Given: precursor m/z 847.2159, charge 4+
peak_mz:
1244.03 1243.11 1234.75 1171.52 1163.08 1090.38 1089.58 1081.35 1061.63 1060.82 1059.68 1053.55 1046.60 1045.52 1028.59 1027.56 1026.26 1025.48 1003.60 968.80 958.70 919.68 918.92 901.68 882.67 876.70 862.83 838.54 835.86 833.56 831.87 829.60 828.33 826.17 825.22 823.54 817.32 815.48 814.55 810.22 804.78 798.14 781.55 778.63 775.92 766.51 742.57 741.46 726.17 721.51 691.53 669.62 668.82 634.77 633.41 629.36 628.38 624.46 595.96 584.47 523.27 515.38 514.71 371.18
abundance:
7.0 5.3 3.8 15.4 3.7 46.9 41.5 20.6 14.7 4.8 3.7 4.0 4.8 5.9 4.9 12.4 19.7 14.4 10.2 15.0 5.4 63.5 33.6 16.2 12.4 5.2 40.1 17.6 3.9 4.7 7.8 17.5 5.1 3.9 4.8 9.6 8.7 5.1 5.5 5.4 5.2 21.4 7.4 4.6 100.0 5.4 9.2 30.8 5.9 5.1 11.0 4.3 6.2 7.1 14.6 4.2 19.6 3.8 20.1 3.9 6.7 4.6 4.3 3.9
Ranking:
1) (tmt)-TLALIC(cam)GSYGANVLENVLTTLEYEK(tmt)R | 0.99
Modifications: a TMT 6/10/11-plex tag on the N-terminus, carbamidomethylation on C6 and a TMT 6/10/11-plex tag on K25
Error: -0.7 ppm
Intensity explained: 41%
Backbone bonds with an ion: 15 of 25
From protein: Vacuolar protein sorting-associated protein 74 (VPS74, Q06385)
Protein positions: 252-277
Organism: Saccharomyces cerevisiae
Order taken from the database: T1-L4, N16-V17, T20-R26
Annotation: 584.47 [y7^2] | 691.53 [y9^2] | 798.14 [y11^2] | 862.83 [y12^2] | 918.92 [y13^2] | 968.80 [y14^2] | 1025.48 [y15^2] | 1089.58 [y17^2] | 1171.52 [y18^2] | 1243.11 [y20^2] | 882.67 [y21^3] | 628.38 [b4] | 741.46 [b5] | 901.68 [b6] | 958.70 [b7] | 1045.52 [b8] | 633.41 [b10^2] | 1059.68 [b18^2] | 1027.56 [b8-H2O] | 629.36 [b4 iso1] | 742.57 [b5 iso1] | 1028.59 [b8-H2O iso1] | 1046.60 [b8 iso1]

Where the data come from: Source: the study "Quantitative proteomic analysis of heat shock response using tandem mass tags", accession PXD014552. Sample from Saccharomyces cerevisiae. Sample conditions: run type: fraction series; method: TMT 2-plex, multinotch SPS-MS3, Orbitrap Fusion; fraction: super-fraction 7. Fragment tolerance: 0.5 m/z.